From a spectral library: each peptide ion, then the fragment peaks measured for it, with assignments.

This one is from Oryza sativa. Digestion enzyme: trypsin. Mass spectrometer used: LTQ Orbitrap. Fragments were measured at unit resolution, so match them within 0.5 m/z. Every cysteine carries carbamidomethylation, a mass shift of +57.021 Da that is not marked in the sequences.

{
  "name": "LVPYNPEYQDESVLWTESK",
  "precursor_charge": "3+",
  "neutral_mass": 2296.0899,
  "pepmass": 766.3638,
  "moz": [217.2, 234.2, 256.1, 261.1, 272.6, 326.0, 345.2, 363.3, 458.5, 464.3, 472.7, 517.8, 539.8, 558.3, 571.8, 587.3, 596.3, 600.0, 601.6, 604.3, 610.0, 624.7, 633.0, 650.3, 652.8, 661.6, 674.4, 683.7, 689.5, 690.6, 695.6, 702.6, 709.3, 714.0, 717.7, 718.3, 721.0, 723.8, 730.7, 733.0, 733.8, 742.9, 745.2, 746.1, 748.6, 749.4, 750.3, 753.0, 753.9, 754.6, 778.5, 797.5, 805.5, 810.6, 811.3, 813.3, 824.4, 847.6, 855.8, 858.6, 860.6, 861.6, 862.8, 874.6, 888.4, 903.4, 907.6, 917.3, 920.2, 926.2, 928.3, 929.9, 949.2, 958.8, 967.8, 968.5, 976.6, 1019.4, 1023.2, 1024.9, 1032.2, 1032.9, 1033.9, 1035.7, 1039.3, 1042.9, 1044.0, 1057.0, 1066.9, 1076.0, 1104.5, 1178.8, 1304.3, 1326.0, 1348.4, 1385.3, 1417.5, 1534.6, 1573.4, 1647.6],
  "RelativeIntensity": [26, 26, 28, 46, 29, 29, 60, 84, 32, 169, 25, 32, 25, 28, 48, 120, 29, 25, 34, 69, 34, 37, 35, 519, 217, 68, 47, 74, 495, 40, 395, 46, 183, 41, 63, 191, 33, 31, 44, 52, 34, 77, 63, 28, 191, 52, 29, 61, 39, 42, 37, 25, 27, 57, 42, 32, 534, 46, 174, 38, 28, 94, 74, 59, 38, 45, 26, 390, 27, 34, 120, 82, 43, 61, 351, 59, 35, 28, 248, 66, 196, 33, 357, 69, 41, 999, 100, 73, 42, 127, 101, 33, 95, 31, 38, 32, 156, 77, 38, 138],
  "assignment": ["", "y2", "", "", "", "", "y3-H2O", "y3", "", "y4", "", "", "y9++", "", "", "b5", "", "", "", "", "", "", "", "y5", "", "", "", "", "", "", "", "", "b12-H2O++", "", "", "b12++", "", "", "", "", "", "y12++", "", "", "", "", "", "", "", "", "", "", "", "", "", "", "b14++", "", "y14++", "", "", "", "", "", "", "", "", "b15++", "", "", "", "", "", "", "b16++", "", "", "", "", "", "b17++", "", "y17-H2O++", "", "", "y17++", "", "", "", "b18++", "b9", "", "", "", "", "", "b12-H2O", "b13", "", ""]
}
Probability correct: 99%

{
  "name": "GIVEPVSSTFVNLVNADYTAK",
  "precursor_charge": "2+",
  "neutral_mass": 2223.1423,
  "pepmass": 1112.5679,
  "moz": [482.1, 512.9, 529.6, 577.1, 597.3, 656.2, 668.4, 682.5, 732.6, 776.5, 782.3, 783.2, 803.3, 832.6, 835.1, 847.3, 853.5, 866.0, 870.2, 871.5, 881.4, 882.6, 895.6, 904.7, 913.4, 914.1, 916.5, 920.1, 927.4, 945.4, 951.6, 953.2, 962.4, 964.5, 969.6, 978.1, 978.8, 981.3, 991.6, 994.3, 997.5, 999.9, 1017.5, 1018.6, 1027.7, 1030.2, 1041.4, 1045.2, 1077.2, 1079.9, 1086.1, 1091.8, 1092.6, 1094.7, 1095.8, 1130.2, 1159.7, 1193.6, 1207.6, 1208.6, 1210.7, 1212.5, 1231.4, 1252.7, 1273.9, 1288.2, 1326.7, 1343.6, 1344.5, 1354.3, 1355.4, 1393.2, 1394.6, 1407.5, 1426.4, 1439.3, 1442.8, 1443.8, 1455.6, 1507.9, 1524.7, 1536.7, 1542.2, 1543.0, 1543.9, 1556.5, 1564.2, 1593.4, 1611.9, 1627.5, 1630.0, 1630.8, 1743.8, 1825.6, 1826.5, 1827.2, 1836.8, 1905.8, 1906.9, 1983.6],
  "RelativeIntensity": [217, 64, 55, 61, 197, 77, 169, 122, 69, 137, 891, 457, 60, 208, 128, 82, 92, 55, 97, 60, 906, 105, 161, 290, 432, 779, 60, 77, 68, 131, 82, 67, 91, 80, 61, 214, 111, 223, 76, 185, 55, 123, 208, 100, 284, 116, 63, 100, 67, 76, 226, 179, 55, 999, 101, 85, 65, 141, 825, 277, 70, 104, 135, 103, 89, 72, 88, 267, 185, 328, 196, 100, 64, 58, 181, 62, 504, 313, 390, 76, 80, 75, 238, 304, 116, 208, 89, 68, 132, 243, 284, 247, 200, 339, 555, 132, 72, 142, 159, 68],
  "assignment": ["y4", "", "", "b6-H2O", "y5", "", "y6", "b7", "", "", "y7", "y7 isotope", "", "", "", "", "", "", "b9", "", "y8", "y8 isotope", "", "", "y17++", "", "", "", "", "", "", "", "", "", "", "y18++", "", "", "", "y9", "", "", "b10", "b10 isotope", "y19++", "", "", "", "", "", "", "", "", "", "", "", "", "", "y11", "y11 isotope", "", "b12-H2O", "", "", "", "", "b13-NH3", "b13", "b13 isotope", "y12", "y12 isotope", "", "", "", "", "", "b14", "b14 isotope", "y13", "", "y14-H2O", "", "", "y14", "y14 isotope", "", "", "", "", "", "", "", "", "y17", "", "", "", "b18", "b18 isotope", ""]
}
Probability correct: 99%